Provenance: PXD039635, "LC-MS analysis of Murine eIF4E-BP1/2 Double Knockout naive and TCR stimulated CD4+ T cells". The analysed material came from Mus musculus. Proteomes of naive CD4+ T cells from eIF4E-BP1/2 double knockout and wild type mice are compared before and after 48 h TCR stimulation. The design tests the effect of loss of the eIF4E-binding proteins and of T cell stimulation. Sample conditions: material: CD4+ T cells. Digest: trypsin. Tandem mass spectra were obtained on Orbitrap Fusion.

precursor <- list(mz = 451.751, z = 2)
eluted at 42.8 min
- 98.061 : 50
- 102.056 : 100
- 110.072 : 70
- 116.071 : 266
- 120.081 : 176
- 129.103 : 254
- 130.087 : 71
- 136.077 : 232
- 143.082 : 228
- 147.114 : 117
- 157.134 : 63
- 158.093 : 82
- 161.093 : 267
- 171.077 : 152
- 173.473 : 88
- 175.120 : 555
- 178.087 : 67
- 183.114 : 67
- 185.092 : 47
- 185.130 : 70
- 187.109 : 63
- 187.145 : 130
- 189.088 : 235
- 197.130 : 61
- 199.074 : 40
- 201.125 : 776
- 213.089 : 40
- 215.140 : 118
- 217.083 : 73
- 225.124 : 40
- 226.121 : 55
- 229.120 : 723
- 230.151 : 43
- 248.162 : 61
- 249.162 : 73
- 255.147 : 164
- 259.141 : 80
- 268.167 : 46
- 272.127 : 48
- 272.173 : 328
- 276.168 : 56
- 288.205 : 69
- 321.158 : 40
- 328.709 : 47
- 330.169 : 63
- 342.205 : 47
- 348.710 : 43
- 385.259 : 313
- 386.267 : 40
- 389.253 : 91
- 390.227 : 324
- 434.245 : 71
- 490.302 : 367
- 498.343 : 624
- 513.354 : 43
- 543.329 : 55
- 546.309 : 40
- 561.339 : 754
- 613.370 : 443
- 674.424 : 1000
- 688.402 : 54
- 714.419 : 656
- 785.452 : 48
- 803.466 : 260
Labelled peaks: y1 at 175.120; y2 at 272.173; y3 at 385.259; y4 at 498.343; y5 at 613.370; y6 at 714.419; b2 at 189.088; y1-NH3 at 158.093; y2-NH3 at 255.147; y6-H2O 2+ at 348.710; b2-H2O at 171.077; b3-H2O at 272.127; a2 at 161.093; int TDL at 330.169; int DLL at 342.205
ID: STTDLLPR - near certain, 99%
Molecular formula: C38H67N11O14
Monoisotopic mass: 901.4869 Da
Matched intensity: 34%